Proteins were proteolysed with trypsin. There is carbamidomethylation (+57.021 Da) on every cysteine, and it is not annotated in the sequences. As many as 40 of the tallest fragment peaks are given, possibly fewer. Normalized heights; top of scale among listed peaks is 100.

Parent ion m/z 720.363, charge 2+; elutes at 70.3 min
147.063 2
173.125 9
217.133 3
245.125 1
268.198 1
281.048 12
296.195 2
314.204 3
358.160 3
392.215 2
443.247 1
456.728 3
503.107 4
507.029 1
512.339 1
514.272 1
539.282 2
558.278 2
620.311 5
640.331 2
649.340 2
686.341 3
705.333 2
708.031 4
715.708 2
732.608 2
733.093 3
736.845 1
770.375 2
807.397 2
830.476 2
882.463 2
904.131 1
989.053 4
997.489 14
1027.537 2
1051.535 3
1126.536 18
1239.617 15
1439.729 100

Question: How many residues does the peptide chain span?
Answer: 13 amino acid residues.

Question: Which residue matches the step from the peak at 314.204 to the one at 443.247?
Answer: The observed gap, 129.043, agrees with the residue mass of glutamate (E), 129.043.

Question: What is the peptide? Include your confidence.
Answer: SIIEDIETFSTGK (0.99)

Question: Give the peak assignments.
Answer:
173.125,a(2)
296.195,b(3)-H2O
314.204,b(3)
358.160,int(IED)
392.215,y(4)
443.247,b(4)
539.282,y(5)
558.278,b(5)
620.311,y(11) 2+
640.331,y(6)
882.463,y(8)
997.489,y(9)
1126.536,y(10)
1239.617,y(11)
1439.729,parent

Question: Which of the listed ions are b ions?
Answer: b3, b4 and b5.

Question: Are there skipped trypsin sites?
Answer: Missed cleavages: none.

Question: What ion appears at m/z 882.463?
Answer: For m/z 882.463, the assignment is y(8): the last 8 residues (IETFSTGK), charge 1+.

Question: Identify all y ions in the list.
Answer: y4, y5, y6, y8, y9, y10 and y11.